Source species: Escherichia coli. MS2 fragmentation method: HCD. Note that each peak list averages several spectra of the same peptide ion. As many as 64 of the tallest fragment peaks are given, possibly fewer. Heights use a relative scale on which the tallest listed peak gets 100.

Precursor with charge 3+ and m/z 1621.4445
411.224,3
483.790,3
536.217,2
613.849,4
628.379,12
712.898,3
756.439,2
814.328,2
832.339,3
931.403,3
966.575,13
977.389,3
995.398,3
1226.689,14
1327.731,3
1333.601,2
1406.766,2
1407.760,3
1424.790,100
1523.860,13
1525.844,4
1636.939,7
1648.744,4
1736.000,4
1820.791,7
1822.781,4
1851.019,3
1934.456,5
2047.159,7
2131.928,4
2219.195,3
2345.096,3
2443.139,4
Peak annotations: 628.379 y_6 | 756.439 y_7 +Q | 966.575 y_9 +PL | 483.790 y_9++ | 1226.689 y_11 +PY | 613.849 y_11++ | 1327.731 y_12 +T | 1424.790 y_13 +P | 712.898 y_13++ | 1523.860 y_14 +V | 1636.939 y_15 +L | 1736.000 y_16 +V | 1851.019 y_17 +D | 2047.159 y_19 +PV | 2219.195 y_21 +GD | 1934.456 y_35++ | 832.339 b_7 | 995.398 b_8 +Y | 1406.766 y_13-H2O | 1407.760 y_13-NH3 | 536.217 b_5-H2O | 814.328 b_7-H2O | 931.403 b_8-CH4SO | 977.389 b_8-H2O | 411.224 PVDV internal
Best match: FM[+15.9949]STAMFYPC[+57.0215]NYGYIN[+0.9840]HTLSLDGDPVDVLVPTPYPLQPGSVIR
Estimated probability: 45%
Lower-ranked matches: FM[+15.9949]STAMFYPC[+57.0215]N[+0.9840]YGYINHTLSLDGDPVDVLVPTPYPLQPGSVIR (40%)
Protein match: Inorganic pyrophosphatase (ppa, P0A7A9)
Residues: 45-87